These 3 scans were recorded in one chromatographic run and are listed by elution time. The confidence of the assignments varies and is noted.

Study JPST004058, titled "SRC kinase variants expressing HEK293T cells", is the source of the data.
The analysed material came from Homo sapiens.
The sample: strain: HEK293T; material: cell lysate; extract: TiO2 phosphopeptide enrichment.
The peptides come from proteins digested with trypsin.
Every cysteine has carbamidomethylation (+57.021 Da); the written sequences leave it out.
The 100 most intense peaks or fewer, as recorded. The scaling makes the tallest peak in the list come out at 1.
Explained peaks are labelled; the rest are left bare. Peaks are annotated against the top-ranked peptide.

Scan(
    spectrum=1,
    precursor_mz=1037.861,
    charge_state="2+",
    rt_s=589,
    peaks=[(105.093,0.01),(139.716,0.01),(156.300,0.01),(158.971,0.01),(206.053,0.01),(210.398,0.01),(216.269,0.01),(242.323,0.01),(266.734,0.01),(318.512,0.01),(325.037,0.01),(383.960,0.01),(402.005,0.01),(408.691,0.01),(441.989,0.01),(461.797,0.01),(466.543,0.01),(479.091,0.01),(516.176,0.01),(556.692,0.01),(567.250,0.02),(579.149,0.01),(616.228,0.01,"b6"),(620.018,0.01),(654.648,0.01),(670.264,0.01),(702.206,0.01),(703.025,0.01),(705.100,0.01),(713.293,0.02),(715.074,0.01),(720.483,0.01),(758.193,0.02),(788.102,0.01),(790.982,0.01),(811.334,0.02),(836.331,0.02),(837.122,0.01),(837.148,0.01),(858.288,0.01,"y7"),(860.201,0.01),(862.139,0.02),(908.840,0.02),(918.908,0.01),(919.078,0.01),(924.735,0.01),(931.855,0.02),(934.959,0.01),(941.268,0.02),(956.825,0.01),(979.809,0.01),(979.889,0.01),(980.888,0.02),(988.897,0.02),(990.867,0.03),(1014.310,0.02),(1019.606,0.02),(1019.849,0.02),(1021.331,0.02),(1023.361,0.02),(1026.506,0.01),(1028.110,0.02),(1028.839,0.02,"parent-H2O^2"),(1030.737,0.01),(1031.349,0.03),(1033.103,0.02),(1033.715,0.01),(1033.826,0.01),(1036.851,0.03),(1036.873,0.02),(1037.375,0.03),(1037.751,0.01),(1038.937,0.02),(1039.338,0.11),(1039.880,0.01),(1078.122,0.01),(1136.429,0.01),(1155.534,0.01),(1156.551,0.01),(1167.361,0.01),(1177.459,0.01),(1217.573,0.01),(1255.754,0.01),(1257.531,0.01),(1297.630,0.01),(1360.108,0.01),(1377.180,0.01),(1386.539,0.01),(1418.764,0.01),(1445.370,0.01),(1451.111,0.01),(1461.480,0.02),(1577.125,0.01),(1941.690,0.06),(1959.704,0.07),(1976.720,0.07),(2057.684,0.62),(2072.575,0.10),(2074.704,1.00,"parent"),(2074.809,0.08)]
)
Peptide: QNGSNDSDRY[Phospho]S[Phospho]DNEEGK, tentative; or QNGSNDS[Phospho]DRYS[Phospho]DNEEGK, doubtful

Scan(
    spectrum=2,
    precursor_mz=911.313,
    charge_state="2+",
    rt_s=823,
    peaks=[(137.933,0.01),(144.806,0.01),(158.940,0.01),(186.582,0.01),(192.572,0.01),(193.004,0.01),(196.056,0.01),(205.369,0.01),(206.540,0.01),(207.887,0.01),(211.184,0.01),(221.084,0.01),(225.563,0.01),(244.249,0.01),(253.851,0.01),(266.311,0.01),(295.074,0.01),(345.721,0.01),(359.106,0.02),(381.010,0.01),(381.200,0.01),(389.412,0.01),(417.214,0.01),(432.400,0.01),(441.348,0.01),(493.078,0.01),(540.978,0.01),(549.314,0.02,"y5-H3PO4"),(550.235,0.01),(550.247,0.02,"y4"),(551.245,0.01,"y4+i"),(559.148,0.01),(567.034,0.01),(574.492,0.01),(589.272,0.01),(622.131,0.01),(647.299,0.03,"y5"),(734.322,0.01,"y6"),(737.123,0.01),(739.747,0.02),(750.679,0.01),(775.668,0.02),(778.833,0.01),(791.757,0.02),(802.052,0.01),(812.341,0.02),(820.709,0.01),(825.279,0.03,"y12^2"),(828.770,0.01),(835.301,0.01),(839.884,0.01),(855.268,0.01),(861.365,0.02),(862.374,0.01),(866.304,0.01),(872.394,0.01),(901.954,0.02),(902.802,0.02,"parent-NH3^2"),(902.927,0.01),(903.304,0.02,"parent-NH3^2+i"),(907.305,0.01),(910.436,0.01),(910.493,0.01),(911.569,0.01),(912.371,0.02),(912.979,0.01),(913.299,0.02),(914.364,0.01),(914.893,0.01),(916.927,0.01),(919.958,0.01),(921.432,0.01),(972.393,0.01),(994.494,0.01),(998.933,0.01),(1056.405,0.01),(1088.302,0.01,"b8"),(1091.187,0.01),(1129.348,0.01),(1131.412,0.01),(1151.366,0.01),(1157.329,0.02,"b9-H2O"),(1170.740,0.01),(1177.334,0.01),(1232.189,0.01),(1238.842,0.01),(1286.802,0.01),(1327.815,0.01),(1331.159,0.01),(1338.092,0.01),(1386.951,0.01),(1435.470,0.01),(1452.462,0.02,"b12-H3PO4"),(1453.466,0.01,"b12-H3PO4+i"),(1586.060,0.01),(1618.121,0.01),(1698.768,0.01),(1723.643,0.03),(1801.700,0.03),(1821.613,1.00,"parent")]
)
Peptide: GDQCCY[Phospho]SHSPPT[Phospho]PR, leaning; or GDQCCYS[Phospho]HSPPT[Phospho]PR, doubtful

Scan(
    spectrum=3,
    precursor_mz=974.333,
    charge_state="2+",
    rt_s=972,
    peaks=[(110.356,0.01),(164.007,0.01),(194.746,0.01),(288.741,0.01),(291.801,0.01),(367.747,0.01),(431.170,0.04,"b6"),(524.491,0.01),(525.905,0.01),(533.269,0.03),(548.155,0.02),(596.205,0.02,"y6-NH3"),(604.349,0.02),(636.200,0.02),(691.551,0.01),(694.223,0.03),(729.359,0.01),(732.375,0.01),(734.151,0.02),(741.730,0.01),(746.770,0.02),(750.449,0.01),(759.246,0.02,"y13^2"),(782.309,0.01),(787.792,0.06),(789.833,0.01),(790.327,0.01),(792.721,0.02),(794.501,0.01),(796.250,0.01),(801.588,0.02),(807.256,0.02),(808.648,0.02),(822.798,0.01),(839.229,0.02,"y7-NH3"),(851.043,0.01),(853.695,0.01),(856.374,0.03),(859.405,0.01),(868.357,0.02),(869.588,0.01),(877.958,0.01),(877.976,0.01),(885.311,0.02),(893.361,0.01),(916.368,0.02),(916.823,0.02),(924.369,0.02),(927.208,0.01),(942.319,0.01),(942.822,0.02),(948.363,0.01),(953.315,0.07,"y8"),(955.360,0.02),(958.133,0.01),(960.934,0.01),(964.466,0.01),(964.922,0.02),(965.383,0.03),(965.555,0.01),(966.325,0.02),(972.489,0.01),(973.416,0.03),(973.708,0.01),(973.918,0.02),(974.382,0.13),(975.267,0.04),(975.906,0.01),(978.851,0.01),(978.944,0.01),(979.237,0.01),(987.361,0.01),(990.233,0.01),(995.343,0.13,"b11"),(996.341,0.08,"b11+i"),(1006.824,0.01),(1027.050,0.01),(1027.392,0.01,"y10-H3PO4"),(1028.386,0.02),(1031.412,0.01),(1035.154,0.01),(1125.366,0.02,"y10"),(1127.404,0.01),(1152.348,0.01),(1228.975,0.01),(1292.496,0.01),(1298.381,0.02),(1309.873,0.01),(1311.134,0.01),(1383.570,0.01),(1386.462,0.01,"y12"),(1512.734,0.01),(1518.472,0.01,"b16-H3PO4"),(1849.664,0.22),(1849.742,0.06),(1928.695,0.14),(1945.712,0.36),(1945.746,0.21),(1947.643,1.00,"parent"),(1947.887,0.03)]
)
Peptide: MGGGGAMNM[Oxidation]GDPY[Phospho]GS[Phospho]GGQK, leaning; or MGGGGAM[Oxidation]NMGDPY[Phospho]GS[Phospho]GGQK, doubtful